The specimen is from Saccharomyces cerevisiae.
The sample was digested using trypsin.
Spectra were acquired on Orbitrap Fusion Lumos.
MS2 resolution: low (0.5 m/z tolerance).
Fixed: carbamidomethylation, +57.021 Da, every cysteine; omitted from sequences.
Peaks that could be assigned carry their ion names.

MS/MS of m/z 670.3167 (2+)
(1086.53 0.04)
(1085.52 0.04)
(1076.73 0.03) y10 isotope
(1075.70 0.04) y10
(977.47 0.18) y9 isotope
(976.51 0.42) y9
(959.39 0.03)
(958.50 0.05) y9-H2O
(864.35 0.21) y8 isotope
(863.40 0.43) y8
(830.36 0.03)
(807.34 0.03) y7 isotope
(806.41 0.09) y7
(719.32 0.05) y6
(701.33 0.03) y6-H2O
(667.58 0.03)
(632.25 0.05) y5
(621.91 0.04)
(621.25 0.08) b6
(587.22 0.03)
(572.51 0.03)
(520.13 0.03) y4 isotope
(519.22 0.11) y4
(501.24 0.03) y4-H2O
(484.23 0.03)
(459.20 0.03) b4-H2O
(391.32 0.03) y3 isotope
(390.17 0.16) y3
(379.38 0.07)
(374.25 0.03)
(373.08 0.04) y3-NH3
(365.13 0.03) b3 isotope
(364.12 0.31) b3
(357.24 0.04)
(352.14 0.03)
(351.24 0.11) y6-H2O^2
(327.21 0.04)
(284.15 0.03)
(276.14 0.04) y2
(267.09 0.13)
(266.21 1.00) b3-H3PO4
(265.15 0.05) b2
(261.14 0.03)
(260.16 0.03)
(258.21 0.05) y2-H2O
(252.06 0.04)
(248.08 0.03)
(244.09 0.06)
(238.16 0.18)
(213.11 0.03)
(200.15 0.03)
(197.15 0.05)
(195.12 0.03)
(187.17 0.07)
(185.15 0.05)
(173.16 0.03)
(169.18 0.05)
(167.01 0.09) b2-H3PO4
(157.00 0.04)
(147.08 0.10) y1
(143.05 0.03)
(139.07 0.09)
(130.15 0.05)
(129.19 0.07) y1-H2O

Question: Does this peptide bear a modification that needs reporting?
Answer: Yes. Modification(s): phosphorylation on S1.

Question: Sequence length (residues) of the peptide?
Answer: Peptide length = 12 residues.

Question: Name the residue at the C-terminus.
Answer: Residue: lysine (K).

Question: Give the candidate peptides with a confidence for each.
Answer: S(ph)PVIGSSLENEK
Est. probability: 99%

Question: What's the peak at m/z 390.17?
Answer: At m/z 390.17: y3, corresponding to the last 3 residues (NEK), charge 1+.

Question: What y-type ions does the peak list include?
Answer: y1, y2, y3, y4, y5, y6, y7, y8, y9 and y10.